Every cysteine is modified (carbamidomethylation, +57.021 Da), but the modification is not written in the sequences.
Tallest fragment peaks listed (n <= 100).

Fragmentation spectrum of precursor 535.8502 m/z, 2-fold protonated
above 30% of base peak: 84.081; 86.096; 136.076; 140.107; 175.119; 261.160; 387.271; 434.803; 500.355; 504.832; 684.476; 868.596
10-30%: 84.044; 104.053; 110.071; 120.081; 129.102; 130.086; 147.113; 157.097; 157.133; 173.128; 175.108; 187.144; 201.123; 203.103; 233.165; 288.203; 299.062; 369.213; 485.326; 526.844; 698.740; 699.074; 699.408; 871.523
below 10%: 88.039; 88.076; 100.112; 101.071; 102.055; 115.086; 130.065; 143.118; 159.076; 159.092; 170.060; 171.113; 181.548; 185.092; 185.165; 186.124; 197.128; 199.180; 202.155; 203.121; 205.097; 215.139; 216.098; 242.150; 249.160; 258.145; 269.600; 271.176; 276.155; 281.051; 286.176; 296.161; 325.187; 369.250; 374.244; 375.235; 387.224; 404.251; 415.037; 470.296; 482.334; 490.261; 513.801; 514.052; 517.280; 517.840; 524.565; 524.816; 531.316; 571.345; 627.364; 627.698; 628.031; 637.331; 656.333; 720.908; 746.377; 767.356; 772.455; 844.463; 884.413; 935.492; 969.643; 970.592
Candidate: TTK[Propionyl]K[Propionyl]IVLR [strong]
Modifications: propionylation on K3 and propionylation on K4
Explained intensity: 43%
Bond coverage: 7 of 7
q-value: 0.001
Neutral mass: 1069.686 Da
Order taken from the database: none
Matched peaks: 86.096 [imm(L/I)]; 175.108 [a(2)]; 175.119 [y(1)]; 185.092 [b(2)-H2O]; 203.103 [b(2)]; 271.176 [y(2)-NH3]; 286.176 [b(4)++]; 288.203 [y(2)]; 369.213 [b(3)-H2O]; 369.250 [K[Propionyl]K[Propionyl] internal]; 387.224 [b(3)]; 387.271 [y(3)]; 434.803 [y(6)++]; 470.296 [TK[Propionyl]K[Propionyl] internal]; 482.334 [K[Propionyl]K[Propionyl]I internal]; 485.326 [y(7)++]; 500.355 [y(4)]; 526.844 [precursor-H2O++]; 571.345 [b(4)]; 684.476 [y(5)]; 868.596 [y(6)]; 969.643 [y(7)]

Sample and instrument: Species listed for the study: Escherichia coli and Homo sapiens. Conditions of this sample: strain: A549; material: cells; treatment: 4% formaldehyde fixation; dose: 1 mM labeling reagent; time: 30 min labeling; medium: Ham's F-12K with 10% FBS. The proteins had been digested by trypsin. Acquisition details: instrument Orbitrap Eclipse, fragmentation HCD.